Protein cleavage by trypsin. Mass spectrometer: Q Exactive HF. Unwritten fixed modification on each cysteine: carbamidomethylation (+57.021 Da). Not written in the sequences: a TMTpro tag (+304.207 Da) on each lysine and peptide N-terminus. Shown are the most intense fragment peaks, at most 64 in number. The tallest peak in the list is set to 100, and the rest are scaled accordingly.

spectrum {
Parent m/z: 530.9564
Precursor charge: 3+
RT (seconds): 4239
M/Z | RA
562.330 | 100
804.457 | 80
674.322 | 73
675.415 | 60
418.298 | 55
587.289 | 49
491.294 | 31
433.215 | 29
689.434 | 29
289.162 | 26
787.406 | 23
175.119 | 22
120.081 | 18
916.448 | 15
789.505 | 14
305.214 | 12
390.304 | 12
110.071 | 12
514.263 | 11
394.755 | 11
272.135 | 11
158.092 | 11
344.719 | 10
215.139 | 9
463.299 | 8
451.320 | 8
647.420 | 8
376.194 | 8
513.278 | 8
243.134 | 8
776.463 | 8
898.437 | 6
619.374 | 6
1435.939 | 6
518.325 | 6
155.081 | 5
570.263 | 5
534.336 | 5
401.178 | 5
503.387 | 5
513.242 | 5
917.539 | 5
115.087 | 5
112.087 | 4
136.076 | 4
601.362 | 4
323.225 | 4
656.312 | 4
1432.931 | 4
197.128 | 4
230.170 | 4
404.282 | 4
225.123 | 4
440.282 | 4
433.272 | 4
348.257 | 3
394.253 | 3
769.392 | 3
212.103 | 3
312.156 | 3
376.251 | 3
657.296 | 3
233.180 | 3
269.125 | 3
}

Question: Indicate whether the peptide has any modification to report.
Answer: No, none.

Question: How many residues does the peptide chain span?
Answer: Residue count: 13.

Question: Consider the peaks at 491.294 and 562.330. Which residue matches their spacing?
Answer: The interval measures 71.036 and matches alanine (A), residue mass 71.037.

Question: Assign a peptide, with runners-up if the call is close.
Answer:
1) WAIELSGPGGGSR (99%)

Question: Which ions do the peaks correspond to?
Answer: b2 562.330; b4 804.457; y8 674.322; b3 675.415; y7 587.289; b1 491.294; y5 433.215; y9 787.406; y1 175.119; y10 916.448; tag ion 305.214; y1-NH3 158.092; internal-IE-CO 215.139; a1 463.299; a3 647.420; y4 376.194; internal-IE 243.134; a4 776.463; y10-H2O 898.437; internal-GP 155.081; y7-NH3 570.263; a2 534.336; y6-NH3 513.242; b5 917.539; R-NH3 immonium 112.087; y8-H2O 656.312; internal-IE-H2O 225.123; y9-H2O 769.392; internal-GPG 212.103; y8-NH3 657.296; internal-GPGG 269.125